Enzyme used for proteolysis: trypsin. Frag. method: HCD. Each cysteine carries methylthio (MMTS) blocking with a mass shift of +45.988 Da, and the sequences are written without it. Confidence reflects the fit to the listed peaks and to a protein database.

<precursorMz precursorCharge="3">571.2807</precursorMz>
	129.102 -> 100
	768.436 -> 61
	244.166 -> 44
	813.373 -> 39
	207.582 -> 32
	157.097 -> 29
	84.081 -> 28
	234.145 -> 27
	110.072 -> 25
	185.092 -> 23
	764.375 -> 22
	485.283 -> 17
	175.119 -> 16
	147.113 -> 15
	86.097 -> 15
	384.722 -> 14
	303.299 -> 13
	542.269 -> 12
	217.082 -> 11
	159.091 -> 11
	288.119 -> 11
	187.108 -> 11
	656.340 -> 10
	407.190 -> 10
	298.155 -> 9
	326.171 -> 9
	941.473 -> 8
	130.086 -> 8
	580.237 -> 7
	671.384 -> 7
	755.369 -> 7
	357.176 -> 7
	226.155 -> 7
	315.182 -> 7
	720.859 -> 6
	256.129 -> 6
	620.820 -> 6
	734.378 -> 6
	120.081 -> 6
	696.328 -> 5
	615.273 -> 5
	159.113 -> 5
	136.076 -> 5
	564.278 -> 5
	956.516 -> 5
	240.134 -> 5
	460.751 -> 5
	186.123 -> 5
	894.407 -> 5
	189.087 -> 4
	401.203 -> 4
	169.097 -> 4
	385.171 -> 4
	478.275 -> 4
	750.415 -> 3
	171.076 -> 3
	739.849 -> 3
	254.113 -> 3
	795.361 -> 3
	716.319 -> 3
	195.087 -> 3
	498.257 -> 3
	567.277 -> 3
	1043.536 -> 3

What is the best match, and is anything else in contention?
SPSEALWKPTHEDSK (prob. 99%)

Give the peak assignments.
129.102 -> y1-H2O, 813.373 -> y7, 157.097 -> a2, 84.081 -> immonium K-NH3, 234.145 -> y2, 110.072 -> immonium H, 185.092 -> b2, 764.375 -> y13++, 147.113 -> y1, 86.097 -> immonium L/I, 542.269 -> y14+++, 159.091 -> immonium W, 288.119 -> internal SEA, 656.340 -> y11++, 407.190 -> y7++, 941.473 -> y8, 130.086 -> y1-NH3, 580.237 -> internal PTHED, 755.369 -> y13-H2O++, 720.859 -> y12++, 620.820 -> y10++, 615.273 -> y5, 564.278 -> y9++, 401.203 -> internal SEAL, 385.171 -> internal PSEA, 739.849 -> b13++, 254.113 -> b3-H2O, 795.361 -> y7-H2O, 716.319 -> y6, 498.257 -> internal PSEAL, 567.277 -> b6-H2O